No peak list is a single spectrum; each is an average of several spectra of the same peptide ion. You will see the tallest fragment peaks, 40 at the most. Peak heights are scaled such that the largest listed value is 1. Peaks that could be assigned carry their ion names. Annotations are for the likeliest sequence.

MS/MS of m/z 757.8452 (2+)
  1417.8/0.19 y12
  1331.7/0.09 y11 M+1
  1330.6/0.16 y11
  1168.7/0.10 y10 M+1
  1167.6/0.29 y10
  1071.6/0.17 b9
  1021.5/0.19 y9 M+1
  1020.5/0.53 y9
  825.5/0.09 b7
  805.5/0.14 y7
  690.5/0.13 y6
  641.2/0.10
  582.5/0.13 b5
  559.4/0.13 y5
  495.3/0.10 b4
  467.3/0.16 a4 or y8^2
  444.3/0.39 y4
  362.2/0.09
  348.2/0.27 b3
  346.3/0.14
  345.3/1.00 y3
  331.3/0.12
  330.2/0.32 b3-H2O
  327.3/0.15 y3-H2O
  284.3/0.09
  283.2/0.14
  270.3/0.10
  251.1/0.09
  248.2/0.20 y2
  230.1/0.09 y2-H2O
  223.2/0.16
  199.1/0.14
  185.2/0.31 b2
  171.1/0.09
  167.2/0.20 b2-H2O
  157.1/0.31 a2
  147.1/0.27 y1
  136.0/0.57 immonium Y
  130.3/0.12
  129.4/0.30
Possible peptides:
#1 PSYFSQDMDVPTK	99%
Modified residues: none
Calculated mass: 1513.6759 Da
Explained intensity: 80%
Order not shown by the fragments: none

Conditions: Sample source (organism): Zea mays. Acquired with HCD fragmentation. The fragment scans are low resolution (about ±0.5 m/z).